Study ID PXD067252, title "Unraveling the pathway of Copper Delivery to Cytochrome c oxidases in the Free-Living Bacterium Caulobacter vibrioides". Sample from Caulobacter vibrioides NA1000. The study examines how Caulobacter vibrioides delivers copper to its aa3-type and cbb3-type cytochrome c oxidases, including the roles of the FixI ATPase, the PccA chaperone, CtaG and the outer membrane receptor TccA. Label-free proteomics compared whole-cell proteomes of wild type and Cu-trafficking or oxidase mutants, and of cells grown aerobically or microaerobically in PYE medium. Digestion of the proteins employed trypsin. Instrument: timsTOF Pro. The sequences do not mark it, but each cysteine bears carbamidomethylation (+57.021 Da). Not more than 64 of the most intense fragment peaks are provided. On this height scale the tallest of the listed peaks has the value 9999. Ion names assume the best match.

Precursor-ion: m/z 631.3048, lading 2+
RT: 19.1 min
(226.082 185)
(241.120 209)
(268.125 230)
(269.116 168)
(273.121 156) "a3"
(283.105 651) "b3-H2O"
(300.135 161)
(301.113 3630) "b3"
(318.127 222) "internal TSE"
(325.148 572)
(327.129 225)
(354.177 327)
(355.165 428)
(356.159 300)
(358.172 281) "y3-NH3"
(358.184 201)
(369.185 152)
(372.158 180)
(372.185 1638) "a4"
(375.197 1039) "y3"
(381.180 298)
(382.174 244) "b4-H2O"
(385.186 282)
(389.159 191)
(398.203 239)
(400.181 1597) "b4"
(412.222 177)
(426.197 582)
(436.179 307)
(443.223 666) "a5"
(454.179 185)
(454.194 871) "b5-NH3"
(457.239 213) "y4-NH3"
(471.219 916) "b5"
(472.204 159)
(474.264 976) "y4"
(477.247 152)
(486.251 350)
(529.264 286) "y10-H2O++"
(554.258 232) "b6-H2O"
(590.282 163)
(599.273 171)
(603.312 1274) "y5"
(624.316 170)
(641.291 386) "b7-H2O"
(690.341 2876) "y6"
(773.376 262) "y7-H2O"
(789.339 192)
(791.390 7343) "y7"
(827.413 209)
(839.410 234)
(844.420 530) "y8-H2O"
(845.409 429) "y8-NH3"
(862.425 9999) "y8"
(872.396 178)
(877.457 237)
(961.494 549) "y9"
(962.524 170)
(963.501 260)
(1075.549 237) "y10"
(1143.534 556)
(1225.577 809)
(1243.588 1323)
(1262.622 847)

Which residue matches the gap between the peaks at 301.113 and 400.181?
A gap of 99.068 fits valine (V), residue mass 99.068.

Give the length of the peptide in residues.
A total of 12 residues.

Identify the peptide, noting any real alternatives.
GENVATSEVAER (near certain, 99%)

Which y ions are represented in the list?
y3, y4, y5, y6, y7, y8, y9 and y10.

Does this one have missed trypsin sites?
None.

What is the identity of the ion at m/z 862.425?
At m/z 862.425: y8, corresponding to the last 8 residues (ATSEVAER), charge 1+.

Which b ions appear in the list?
b3, b4 and b5.